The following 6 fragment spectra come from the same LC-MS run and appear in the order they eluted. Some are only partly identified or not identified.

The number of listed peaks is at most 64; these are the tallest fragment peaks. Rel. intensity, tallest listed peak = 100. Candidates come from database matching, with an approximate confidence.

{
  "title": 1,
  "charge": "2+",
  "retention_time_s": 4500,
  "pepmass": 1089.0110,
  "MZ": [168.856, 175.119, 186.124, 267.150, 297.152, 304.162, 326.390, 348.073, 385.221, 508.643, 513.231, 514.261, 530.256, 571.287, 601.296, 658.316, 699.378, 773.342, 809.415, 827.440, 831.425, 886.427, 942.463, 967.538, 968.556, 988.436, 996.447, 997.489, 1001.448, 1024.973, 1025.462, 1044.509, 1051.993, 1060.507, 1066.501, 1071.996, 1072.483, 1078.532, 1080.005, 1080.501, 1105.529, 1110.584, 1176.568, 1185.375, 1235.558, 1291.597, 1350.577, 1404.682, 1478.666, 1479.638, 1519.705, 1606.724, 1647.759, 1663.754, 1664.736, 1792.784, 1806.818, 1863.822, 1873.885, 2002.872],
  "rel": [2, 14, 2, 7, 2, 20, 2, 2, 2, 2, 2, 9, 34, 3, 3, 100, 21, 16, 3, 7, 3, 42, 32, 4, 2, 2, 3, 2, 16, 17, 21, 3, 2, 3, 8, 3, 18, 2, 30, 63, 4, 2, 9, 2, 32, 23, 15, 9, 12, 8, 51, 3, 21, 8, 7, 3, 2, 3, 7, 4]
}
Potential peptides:
  KGQAEK(cam)QDYADIDGAPEER	75%
  other	25%
Ion assignments: 658.316: y6, 1080.501: prec-NH3++, 1519.705: b13, 886.427: y8, 530.256: y4, 942.463: b8, 1235.558: y11, 1080.005: prec-H2O++, 1291.597: b11, 1647.759: b15, 699.378: b6, 304.162: y2, 1072.483: y10, 1024.973: y18++, 773.342: y7, 1001.448: y9, 1350.577: y12, 175.119: y1, 1478.666: y13, 1176.568: b10, 1404.682: b12, 514.261: b5, 1663.754: y14, 827.440: b7, 1873.885: b17, 1105.529: b9, 2002.872: b18, 601.296: y5, 1792.784: y15, 1863.822: y16, 809.415: b7-H2O, 996.447: y17++, 385.221: b4, 513.231: y4-NH3, 297.152: b3-NH3, 186.124: b2

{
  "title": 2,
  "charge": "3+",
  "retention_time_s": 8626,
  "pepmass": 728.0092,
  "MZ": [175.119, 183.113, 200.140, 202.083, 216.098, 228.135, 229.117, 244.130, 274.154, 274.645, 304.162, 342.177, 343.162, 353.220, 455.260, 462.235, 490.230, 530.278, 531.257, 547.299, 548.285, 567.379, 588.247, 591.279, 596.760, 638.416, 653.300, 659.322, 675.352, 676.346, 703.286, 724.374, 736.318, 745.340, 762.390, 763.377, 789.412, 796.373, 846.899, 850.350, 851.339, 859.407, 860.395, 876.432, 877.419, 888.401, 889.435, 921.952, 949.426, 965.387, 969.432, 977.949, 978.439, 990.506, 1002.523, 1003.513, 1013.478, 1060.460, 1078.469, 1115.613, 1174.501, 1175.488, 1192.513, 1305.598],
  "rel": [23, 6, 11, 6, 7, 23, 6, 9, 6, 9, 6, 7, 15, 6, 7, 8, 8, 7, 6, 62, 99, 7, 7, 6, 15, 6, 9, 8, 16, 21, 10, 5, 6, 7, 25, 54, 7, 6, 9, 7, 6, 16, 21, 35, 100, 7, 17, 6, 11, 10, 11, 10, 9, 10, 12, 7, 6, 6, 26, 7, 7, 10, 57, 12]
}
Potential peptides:
  GGLDFTKDDENINSQPFQ(deam)R	95%
Ion assignments: 877.419: y7, 548.285: y4, 1192.513: b11, 763.377: y6, 1078.469: b10, 175.119: y1, 228.135: b3, 860.395: y7-NH3, 676.346: y5, 859.407: y7-H2O, 596.760: b11++, 343.162: b4, 1305.598: b12, 200.140: a3, 969.432: y16-NH3++, 949.426: b9, 977.949: y16++, 990.506: y8, 1175.488: b11-NH3, 653.300: b12++, 244.130: KD internal, 846.899: y14++, 274.645: y4++, 462.235: a5, 490.230: b5, 659.322: y5-NH3, 1174.501: b11-H2O, 588.247: b11-NH3++, 216.098: SQ internal, 342.177: NIN internal, 229.117: LD internal, 591.279: b6, 796.373: y13++, 202.083: NS internal, 304.162: y2, 531.257: y4-NH3, 1060.460: b10-H2O

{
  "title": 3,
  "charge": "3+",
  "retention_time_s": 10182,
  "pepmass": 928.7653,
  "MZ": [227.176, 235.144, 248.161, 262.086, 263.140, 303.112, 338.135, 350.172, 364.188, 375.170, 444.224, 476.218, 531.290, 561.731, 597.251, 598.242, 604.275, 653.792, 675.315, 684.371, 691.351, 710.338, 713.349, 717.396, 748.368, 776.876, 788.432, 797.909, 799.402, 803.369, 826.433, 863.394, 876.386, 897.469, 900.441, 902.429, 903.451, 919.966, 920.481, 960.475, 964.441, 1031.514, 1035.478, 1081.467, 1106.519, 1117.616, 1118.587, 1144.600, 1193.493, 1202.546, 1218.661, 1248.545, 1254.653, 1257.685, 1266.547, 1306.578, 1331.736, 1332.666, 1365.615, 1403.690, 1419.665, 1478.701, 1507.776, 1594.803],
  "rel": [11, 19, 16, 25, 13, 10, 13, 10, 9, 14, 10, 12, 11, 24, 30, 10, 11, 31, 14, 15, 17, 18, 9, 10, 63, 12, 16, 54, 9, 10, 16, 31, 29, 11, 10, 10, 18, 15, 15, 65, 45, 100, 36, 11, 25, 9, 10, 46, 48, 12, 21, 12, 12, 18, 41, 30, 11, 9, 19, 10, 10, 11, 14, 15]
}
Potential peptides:
  NMITGAAQM(diox)DGAILVC(cam)AATDGPM(ox)AQTK	20%
  NM(diox)ITGAAQMDGAILVC(cam)AATDGPM(ox)AQTK	15%
  other	65%
Positional isomers that this scan does not fully resolve.
Ion assignments (top candidate): 748.368: y7, 1193.493: b12, 964.441: y9, 1266.547: y12, 1035.478: y10, 863.394: y8, 1306.578: b13, 1106.519: y11, 1365.615: y13, 691.351: y6, 248.161: y2, 684.371: y7-CH4SO, 1248.545: y12-H2O, 1202.546: y12-CH4SO, 1478.701: y14, 1419.665: b14, 900.441: y9-CH4SO, 303.112: C(cam)AA internal

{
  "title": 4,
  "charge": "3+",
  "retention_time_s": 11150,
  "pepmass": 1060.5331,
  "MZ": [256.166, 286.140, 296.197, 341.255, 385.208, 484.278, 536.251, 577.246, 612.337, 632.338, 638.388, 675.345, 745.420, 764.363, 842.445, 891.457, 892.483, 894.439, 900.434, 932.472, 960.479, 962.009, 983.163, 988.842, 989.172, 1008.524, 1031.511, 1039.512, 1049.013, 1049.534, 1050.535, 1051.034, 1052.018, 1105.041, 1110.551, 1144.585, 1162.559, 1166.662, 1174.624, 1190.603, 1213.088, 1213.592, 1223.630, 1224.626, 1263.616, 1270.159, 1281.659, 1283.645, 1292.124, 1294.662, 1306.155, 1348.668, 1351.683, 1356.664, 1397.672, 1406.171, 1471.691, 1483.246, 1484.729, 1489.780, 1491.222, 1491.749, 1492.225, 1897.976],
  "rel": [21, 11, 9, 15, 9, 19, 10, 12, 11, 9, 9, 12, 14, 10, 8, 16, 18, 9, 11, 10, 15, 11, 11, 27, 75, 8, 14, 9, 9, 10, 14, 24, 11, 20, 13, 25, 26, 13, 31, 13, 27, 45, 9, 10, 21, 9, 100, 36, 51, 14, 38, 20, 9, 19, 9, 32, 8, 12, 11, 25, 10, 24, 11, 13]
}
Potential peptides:
  VVGIDLGTTN(deam)SC(cam)VSVMEGGKPTVIANAEGFR	80%
  other	20%
Ion assignments: 1292.124: y25++, 1213.592: y23++ isotope, 1406.171: y27++, 1174.624: y11, 1213.088: y23++, 1162.559: y22++, 256.166: b3, 1263.616: y24++, 1348.668: y26++, 1105.041: y21++, 484.278: b5, 286.140: GID internal, 1052.018: b21++, 764.363: y7, 1491.222: y29++, 385.208: VGID internal, 1397.672: y27-NH3++

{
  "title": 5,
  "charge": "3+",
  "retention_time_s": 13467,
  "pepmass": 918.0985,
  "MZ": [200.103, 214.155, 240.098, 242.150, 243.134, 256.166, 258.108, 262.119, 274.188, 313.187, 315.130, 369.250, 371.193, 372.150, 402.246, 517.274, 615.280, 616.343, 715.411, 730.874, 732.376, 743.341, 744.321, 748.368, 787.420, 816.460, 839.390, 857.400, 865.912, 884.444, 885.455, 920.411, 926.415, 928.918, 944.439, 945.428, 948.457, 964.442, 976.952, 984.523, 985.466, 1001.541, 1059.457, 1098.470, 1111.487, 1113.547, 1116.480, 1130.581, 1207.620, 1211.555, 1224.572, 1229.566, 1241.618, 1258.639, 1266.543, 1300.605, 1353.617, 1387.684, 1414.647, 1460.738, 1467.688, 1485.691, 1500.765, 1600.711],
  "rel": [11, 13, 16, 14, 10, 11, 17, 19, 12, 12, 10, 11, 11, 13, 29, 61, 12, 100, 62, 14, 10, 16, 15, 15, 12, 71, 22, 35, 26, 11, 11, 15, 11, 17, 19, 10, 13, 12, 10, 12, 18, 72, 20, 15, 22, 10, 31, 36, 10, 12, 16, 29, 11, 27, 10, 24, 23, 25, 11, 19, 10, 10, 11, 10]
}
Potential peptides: unidentified

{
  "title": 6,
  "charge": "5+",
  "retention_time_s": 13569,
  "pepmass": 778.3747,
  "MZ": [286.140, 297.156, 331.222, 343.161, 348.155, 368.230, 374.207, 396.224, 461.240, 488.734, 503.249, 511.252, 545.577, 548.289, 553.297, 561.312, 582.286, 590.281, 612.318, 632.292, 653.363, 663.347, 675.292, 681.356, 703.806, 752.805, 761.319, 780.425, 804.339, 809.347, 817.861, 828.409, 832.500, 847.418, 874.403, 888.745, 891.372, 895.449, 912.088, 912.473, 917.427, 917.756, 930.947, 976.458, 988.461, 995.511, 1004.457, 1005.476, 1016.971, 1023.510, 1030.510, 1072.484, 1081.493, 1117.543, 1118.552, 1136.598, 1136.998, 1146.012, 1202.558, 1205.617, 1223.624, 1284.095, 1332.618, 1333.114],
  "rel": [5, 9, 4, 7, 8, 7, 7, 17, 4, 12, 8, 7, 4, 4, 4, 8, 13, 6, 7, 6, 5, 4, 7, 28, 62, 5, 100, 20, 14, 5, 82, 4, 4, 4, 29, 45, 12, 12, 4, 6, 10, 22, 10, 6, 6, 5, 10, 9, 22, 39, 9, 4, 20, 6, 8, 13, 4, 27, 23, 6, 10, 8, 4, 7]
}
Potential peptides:
  AGPAVDAVVDQISPYLEEGDLLIDGGNSDYHDTERR at M+1	99%
Ion assignments: 761.319: y13++, 817.861: y14++, 703.806: y12++, 888.745: y23+++, 1023.510: b11, 874.403: y15++, 681.356: b8, 1146.012: y20++, 1202.558: y21++, 917.756: y24+++, 1016.971: y18++, 780.425: b9, 1081.493: y19++, 396.224: b5, 582.286: b7, 1136.598: b12, 895.449: b10, 488.734: y7++, 1223.624: b13, 930.947: y16++, 297.156: b4, 503.249: PYLE internal, 1284.095: y22++, 561.312: y4, 348.155: SPY internal, 368.230: a5, 374.207: PYL internal, 343.161: VDQ internal, 511.252: b6, 1333.114: y23++ isotope, 675.292: y11++, 632.292: PYLEE internal, 988.461: y17++, 976.458: y7, 1205.617: b13-H2O, 752.805: y13-NH3++, 653.363: a8, 286.140: AVD internal, 809.347: y14-NH3++, 995.511: a11, 461.240: ISPY internal, 545.577: y14+++, 553.297: PAVDAV internal, 1136.998: y20-H2O++, 331.222: y2, 1072.484: y19-H2O++, 1332.618: y23++, 663.347: b8-H2O

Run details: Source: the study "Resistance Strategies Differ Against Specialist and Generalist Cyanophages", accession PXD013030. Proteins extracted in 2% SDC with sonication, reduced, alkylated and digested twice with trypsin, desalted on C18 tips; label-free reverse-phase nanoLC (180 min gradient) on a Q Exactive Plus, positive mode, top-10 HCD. Sample conditions: organism: Synechococcus; treatment: cyanophage infection. Enzyme used for proteolysis: trypsin. Fragmented using HCD.